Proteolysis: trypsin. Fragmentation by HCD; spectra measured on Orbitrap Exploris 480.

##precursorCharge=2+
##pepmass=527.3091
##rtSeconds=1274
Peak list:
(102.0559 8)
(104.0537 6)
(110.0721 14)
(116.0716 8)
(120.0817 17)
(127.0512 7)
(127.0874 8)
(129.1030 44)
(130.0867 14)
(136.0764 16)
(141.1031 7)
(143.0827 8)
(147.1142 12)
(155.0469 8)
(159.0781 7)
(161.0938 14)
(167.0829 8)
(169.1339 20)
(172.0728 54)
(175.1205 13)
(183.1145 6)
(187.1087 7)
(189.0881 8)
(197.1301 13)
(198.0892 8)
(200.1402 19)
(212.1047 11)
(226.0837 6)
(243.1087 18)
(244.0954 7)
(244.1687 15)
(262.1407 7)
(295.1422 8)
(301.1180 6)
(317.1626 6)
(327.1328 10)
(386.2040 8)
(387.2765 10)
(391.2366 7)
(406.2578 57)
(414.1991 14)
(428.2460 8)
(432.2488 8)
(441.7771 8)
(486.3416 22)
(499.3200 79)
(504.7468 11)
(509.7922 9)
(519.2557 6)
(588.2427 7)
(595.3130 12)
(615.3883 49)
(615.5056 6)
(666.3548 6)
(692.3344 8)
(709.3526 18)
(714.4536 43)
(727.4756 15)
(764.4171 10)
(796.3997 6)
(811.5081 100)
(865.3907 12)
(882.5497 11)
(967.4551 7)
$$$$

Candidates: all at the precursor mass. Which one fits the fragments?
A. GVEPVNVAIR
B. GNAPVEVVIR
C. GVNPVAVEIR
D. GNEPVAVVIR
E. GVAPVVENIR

Answer: B

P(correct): 99%
Peak identities:
ion	m/z
imm(E)	102.0559
b2-NH3	155.0469
b2	172.0728
y1	175.1205
b3-NH3	226.0837
b3	243.1087
y3	387.2765
y7(2+)	406.2578
y8(2+)	441.7771
y4	486.3416
y5	615.3883
y6	714.4536
y7	811.5081
y8	882.5497